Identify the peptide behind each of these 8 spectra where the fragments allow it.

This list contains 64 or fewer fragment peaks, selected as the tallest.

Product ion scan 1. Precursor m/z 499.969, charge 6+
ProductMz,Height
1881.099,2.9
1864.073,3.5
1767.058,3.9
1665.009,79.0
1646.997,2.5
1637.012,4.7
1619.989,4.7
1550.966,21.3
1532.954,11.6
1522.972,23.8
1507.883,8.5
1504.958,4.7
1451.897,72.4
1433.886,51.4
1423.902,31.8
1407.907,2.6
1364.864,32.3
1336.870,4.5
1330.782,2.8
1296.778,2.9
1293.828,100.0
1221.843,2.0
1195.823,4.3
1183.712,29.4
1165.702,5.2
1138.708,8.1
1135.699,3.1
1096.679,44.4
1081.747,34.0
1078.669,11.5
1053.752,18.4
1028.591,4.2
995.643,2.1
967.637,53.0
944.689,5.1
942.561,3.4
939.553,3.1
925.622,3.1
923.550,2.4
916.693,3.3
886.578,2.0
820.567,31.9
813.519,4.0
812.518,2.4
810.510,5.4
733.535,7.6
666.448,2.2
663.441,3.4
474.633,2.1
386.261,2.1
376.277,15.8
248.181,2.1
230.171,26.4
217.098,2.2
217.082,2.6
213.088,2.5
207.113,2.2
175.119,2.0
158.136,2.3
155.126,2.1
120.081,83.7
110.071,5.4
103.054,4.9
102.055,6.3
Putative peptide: not identified
Neutral mass: 2993.770 Da

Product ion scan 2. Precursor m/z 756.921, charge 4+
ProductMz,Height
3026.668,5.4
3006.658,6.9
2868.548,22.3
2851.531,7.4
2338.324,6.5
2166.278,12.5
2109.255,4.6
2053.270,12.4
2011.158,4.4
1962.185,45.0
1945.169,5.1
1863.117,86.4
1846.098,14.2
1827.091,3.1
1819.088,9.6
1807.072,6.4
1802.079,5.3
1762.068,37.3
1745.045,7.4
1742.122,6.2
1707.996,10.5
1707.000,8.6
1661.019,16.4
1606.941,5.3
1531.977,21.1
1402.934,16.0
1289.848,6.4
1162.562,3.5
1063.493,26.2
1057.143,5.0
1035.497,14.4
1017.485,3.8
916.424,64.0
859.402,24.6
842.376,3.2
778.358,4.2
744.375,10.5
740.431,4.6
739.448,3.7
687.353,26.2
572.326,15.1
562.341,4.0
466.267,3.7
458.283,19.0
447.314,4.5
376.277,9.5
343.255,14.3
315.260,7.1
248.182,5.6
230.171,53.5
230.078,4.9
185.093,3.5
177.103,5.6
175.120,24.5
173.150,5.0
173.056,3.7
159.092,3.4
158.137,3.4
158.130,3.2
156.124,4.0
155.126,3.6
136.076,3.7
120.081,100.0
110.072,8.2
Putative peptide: [TMT6plex]-IDNDGDGFVTTEELK[TMT6plex]TWIK[TMT6plex]R
Certainty: 99%
Competing matches: n/a
From protein: Reticulocalbin-1 (RCN1, Q15293); Neutral mass: 3023.655 Da
Fragment annotation:
120.08 imm(F)
1863.12 y11+
916.42 b7+
230.17 cleaved tag
1962.19 y12+
1762.07 y10+
687.35 b4+
1063.49 b8+
859.40 b6+
175.12 y1+
1531.98 y8+
458.28 b2+
1661.02 y9+
1402.93 y7+
572.33 b3+
1035.50 a8+
343.26 b1+
1846.10 y11-NH3+
2166.28 y14+
744.38 b5+
1745.05 y10-NH3+
315.26 a1+
2338.32 y16+
1289.85 y6+
1945.17 y12-NH3+
230.08 internal DN
2109.26 y13+
173.06 internal DG
1162.56 b9+
159.09 imm(W)
842.38 b6-NH3+

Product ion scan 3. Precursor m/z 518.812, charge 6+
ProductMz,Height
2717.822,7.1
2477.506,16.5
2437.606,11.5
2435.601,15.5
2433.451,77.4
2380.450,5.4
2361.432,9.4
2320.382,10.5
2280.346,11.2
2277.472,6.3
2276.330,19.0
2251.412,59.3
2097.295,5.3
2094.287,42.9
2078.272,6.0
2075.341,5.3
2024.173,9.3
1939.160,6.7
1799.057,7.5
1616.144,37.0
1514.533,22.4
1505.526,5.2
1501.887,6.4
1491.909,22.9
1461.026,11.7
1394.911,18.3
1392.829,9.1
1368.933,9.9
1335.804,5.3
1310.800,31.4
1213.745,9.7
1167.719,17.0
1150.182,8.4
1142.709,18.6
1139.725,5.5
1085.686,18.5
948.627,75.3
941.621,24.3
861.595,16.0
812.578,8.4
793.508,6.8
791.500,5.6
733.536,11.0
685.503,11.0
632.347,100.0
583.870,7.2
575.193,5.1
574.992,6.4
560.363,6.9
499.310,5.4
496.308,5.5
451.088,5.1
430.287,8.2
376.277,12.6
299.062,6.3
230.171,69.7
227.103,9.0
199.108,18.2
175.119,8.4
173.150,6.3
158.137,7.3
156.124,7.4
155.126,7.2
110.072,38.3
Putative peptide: unidentified
Neutral mass: 3106.828 Da

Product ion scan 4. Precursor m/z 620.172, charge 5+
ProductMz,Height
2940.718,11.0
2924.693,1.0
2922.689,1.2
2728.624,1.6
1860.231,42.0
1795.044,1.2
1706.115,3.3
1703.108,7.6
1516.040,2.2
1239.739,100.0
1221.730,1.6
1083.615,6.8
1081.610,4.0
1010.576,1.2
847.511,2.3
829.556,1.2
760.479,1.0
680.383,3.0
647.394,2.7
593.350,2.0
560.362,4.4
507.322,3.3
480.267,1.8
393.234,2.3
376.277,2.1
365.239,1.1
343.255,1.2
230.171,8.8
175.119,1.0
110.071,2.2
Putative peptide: [TMT6plex]-IK[TMT6plex]ELVVTQLGYDTRVTILGHVQR
Certainty: 45%
Competing matches: [TMT6plex]-IK[TMT6plex]ELHQQYK[TMT6plex]EASEVK[TMT6plex]PPR [10%]
The evidence is split between these peptides.
Neutral mass: 3095.824 Da
Fragment annotation (first sequence):
230.17 cleaved tag
110.07 imm(H)
480.27 y21^5
829.56 b3+
343.26 b1+
2922.69 b22+
175.12 y1+

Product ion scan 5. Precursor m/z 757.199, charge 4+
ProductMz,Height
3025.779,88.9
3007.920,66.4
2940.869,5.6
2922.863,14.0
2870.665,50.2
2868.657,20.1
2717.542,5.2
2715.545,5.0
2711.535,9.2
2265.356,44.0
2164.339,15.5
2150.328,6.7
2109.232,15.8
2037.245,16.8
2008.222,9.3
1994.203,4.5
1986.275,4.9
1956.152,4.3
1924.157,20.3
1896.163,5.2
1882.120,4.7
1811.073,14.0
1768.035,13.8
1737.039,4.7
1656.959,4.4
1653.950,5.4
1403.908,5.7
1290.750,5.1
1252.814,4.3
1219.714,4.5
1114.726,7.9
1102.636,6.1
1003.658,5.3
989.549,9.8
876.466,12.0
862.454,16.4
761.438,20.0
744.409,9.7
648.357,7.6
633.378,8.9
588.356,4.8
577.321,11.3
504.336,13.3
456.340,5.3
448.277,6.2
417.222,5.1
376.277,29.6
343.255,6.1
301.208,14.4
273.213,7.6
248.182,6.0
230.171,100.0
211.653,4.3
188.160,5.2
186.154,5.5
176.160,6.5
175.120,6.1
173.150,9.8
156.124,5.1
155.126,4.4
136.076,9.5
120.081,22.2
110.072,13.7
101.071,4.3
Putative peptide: [TMT6plex]-AFEAVDK[TMT6plex]AYK[TMT6plex]LLLDQEQK[TMT6plex]
Certainty: 99%
Competing matches: n/a
From protein: DnaJ homolog subfamily C member 8 (DNAJC8, O75937); Neutral mass: 3024.767 Da
Fragment annotation:
230.17 cleaved tag
3025.78 precursor+
2265.36 b14+
376.28 y1+
120.08 imm(F)
1924.16 b11+
761.44 y4+
2037.25 b12+
862.45 b6+
2164.34 y12+
301.21 b1+
1811.07 b10+
504.34 y2+
876.47 y5+
577.32 b3+
989.55 y6+
744.41 y4-NH3+
136.08 imm(Y)
633.38 y3+
273.21 a1+
648.36 b4+
2150.33 b13+
448.28 b2+
1102.64 y7+
1896.16 a11+
1290.75 b8+
1219.71 b7+
101.07 imm(Q)

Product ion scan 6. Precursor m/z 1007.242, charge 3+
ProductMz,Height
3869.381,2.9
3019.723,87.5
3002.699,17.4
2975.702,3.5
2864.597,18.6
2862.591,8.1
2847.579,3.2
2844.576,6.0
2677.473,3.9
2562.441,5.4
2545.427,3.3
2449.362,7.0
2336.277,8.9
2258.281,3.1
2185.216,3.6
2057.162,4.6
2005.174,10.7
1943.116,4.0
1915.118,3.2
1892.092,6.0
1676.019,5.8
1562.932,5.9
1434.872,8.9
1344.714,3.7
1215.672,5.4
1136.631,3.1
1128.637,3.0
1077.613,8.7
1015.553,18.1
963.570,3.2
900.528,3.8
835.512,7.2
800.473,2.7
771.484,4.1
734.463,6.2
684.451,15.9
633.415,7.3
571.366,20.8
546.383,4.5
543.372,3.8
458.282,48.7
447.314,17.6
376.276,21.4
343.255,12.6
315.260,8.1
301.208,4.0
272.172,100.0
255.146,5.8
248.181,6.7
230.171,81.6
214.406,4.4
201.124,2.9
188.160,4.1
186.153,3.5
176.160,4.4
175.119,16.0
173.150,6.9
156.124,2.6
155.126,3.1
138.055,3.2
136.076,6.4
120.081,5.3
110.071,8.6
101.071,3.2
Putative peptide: [TMT6plex]-LDIISEDISELQK[TMT6plex]NQTTSVAK[TMT6plex]
Certainty: 99%
Competing matches: n/a
From protein: Nucleoporin p54 (NUP54, Q7Z3B4); Neutral mass: 3018.704 Da
Fragment annotation:
3019.72 precursor+
230.17 cleaved tag
458.28 b2+
376.28 y1+
571.37 b3+
1015.55 b7+
447.31 y2+
684.45 b4+
343.26 b1+
2005.17 y14+
1434.87 y9+
2336.28 y17+
1077.61 y8+
315.26 a1+
633.42 y4+
835.51 y6+
2449.36 y18+
734.46 y5+
1892.09 y13+
1562.93 y10+
1676.02 y11+
1215.67 b9+
2562.44 y19+
2057.16 b14+
546.38 y3+
771.48 b5+
1943.12 b13+
2677.47 y20+
543.37 a3+
900.53 b6+
1344.71 b10+
2185.22 b15+
2545.43 y19-NH3+
963.57 y7+
101.07 imm(Q)
1915.12 a13+
1128.64 b8+
201.12 internal IS

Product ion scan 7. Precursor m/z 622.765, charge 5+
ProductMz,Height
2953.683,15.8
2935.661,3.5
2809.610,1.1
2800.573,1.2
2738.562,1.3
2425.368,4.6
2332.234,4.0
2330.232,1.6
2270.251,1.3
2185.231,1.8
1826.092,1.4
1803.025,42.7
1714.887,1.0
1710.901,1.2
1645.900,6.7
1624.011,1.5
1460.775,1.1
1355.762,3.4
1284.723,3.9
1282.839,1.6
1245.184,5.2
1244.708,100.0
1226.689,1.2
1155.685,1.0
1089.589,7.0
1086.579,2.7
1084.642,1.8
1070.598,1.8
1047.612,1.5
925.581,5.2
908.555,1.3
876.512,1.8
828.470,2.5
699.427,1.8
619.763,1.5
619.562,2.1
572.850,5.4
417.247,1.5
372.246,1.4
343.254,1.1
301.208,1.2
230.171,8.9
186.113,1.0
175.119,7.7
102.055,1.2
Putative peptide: [TMT6plex]-AAPK[TMT6plex]EEAEAMNNLK[TMT6plex]PPQAK[TMT6plex]R
Certainty: 99%
Competing matches: n/a
From protein: Ashwin (C2orf49, Q9BVC5); Neutral mass: 3108.789 Da
Fragment annotation:
230.17 cleaved tag
175.12 y1+
925.58 y6+
1284.72 b8+
1355.76 b9+
1084.64 b6+
2185.23 b14+
1282.84 y7+
1624.01 y10+
372.25 b2+
1826.09 y12+
2738.56 y18+
908.56 y6-NH3+
102.06 imm(E)
301.21 b1+
2809.61 y19+
1714.89 b12+
1155.69 b7+

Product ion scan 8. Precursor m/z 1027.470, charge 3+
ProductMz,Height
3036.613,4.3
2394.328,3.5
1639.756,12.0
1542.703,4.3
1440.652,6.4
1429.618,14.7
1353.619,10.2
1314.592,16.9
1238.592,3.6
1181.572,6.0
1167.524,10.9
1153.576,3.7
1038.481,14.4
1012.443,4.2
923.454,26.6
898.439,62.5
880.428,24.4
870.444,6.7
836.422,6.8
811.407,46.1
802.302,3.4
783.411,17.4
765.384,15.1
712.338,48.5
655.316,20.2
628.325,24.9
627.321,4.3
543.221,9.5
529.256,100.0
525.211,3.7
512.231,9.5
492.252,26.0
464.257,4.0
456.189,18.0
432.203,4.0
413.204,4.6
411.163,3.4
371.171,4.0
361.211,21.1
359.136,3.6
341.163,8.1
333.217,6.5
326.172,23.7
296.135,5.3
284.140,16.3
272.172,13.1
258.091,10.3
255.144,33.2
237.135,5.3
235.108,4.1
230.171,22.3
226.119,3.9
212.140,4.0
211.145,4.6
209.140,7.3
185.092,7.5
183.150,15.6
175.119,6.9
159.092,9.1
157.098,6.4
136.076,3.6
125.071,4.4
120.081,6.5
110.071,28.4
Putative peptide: [TMT6plex]-MMYGVSPWGDSPIDFEDSAHVPC[Carbamidomethyl]PR picked at isotope +1
Certainty: 90%
Competing matches: n/a
Neutral mass: 3079.388 Da (M+1 peak)
Fragment annotation:
529.26 y4+
898.44 b6+
712.34 b4+
811.41 b5+
255.14 y2-NH3+
110.07 imm(H)
923.45 y8+
492.25 b2+
628.33 y5+
880.43 b6-H2O+
326.17 internal PID
230.17 cleaved tag
361.21 b1+
655.32 b3+
456.19 internal PWGD
783.41 a5+
1314.59 y11+
284.14 internal PW
183.15 internal PI-CO
765.38 y6+
1429.62 y12+
1038.48 y9+
272.17 y2+
1639.76 y14+
1167.52 y10+
258.09 internal PC[Carbamidomethyl]
1353.62 b10+
512.23 y4-NH3+
543.22 internal PWGDS
159.09 imm(W)
341.16 internal PWG
185.09 internal SP
209.14 internal HV-CO
175.12 y1+
836.42 y7+
870.44 a6+
333.22 a1+
120.08 imm(F)
1440.65 b11+
157.10 internal GV
1181.57 b8+
296.14 internal SAH
237.14 internal HV
413.20 internal DSPI
211.15 internal PI
1542.70 y13+
627.32 a3+
432.20 y3+
464.26 a2+
371.17 internal SPW
1153.58 a8+
1238.59 b9+
359.14 internal WGD
136.08 imm(Y)
411.16 internal DSAH

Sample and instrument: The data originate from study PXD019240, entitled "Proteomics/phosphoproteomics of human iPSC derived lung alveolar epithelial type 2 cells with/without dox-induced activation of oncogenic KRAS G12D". The specimen is from Homo sapiens. Protease used: trypsin. Tandem mass spectra were obtained on Q Exactive HF-X. Where isotope peaks gave a fragment's charge, it was converted to its singly charged m/z.